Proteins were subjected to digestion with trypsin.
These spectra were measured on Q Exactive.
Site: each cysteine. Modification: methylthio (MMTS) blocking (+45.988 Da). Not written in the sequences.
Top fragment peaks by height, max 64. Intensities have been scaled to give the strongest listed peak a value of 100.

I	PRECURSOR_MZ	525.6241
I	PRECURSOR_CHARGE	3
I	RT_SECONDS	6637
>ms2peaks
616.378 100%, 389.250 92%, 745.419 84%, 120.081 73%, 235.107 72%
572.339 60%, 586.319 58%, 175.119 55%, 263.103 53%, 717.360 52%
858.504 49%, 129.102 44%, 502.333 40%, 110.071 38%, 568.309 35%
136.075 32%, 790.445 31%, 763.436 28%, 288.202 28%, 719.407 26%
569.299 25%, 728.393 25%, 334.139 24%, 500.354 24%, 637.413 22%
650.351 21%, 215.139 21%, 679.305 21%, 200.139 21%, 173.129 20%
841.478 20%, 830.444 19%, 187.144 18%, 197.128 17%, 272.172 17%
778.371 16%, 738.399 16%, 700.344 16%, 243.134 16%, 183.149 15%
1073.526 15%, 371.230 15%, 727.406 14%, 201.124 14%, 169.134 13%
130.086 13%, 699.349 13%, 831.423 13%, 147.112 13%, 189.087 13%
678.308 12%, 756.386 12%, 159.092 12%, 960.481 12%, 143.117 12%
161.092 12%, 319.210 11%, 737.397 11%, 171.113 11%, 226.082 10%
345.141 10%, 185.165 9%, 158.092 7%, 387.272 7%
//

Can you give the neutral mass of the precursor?
In daltons, 1573.850, from (m/z − 1.00728) × 3.

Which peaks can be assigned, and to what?
175.119 = y1 +R; 288.202 = y2 +L; 389.250 = y3 +T; 502.333 = y4 +I; 616.378 = y5 +N; 745.419 = y6 +E; 858.504 = y7 +L; 371.230 = b3 +KIE; 586.319 = b5 +NT; 717.360 = b6 +M; 830.444 = b7 +L; 1073.526 = b9 +EN; 158.092 = y1-NH3; 727.406 = y6-H2O; 728.393 = y6-NH3; 841.478 = y7-NH3; 568.309 = b5-H2O; 699.349 = b6-H2O; 187.144 = int. IT-CO; 197.128 = int. IT-H2O; 215.139 = int. IT; 243.134 = int. IE; 345.141 = int. ENT

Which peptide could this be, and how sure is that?
- KIENTMLENITLR [confident, 99%]

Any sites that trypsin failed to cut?
Yes, 1: after K1.